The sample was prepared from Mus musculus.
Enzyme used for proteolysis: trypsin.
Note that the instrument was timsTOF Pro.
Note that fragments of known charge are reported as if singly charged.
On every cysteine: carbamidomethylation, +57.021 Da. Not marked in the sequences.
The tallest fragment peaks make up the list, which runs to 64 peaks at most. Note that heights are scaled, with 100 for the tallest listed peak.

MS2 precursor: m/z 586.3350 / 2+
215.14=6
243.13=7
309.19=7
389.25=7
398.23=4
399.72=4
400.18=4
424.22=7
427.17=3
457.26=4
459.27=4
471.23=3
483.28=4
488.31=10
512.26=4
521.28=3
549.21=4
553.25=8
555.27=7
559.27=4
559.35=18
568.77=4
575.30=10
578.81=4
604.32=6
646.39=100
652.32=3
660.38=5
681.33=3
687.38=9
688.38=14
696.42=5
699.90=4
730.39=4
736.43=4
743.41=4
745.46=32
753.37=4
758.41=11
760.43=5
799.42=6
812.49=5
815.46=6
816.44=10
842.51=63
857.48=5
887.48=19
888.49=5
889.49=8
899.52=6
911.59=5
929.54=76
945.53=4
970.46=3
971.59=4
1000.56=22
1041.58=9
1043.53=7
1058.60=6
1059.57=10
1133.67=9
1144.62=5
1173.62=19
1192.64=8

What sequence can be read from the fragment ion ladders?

The precursor ion at m/z 586.3350 carries charge 2+, so its neutral mass is 1170.655 Da.

y fragments, read from the C-terminus, starting with one water and one proton (19.018):
y ion 389.25: +370.23 = an open gap
y ion 488.31: +99.06 = V
y ion 559.35: +71.04 = A
y ion 646.39: +87.04 = S
y ion 745.46: +99.07 = V
y ion 842.51: +97.05 = P
y ion 929.54: +87.03 = S
y ion 1058.60: +129.06 = E
MH+ exceeds the last y ion by 113.06, corresponding to L/I

Combined: LESPVSAV(370.23 Da). These steps give only the mass of each gap. L stands for leucine or isoleucine, which have the same mass.

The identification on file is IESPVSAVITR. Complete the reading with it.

370.23: ITR, 370.233 by calculation
Peptide mass: 1170.661 Da (calculated).

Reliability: secure, 99%
Peak labels:
ion	m/z
a2	215.14
b2	243.13
y3	389.25
y4	488.31
y10-NH3++	521.28
y5	559.35
y6	646.39
y7	745.46
y8	842.51
y9	929.54
y10	1058.60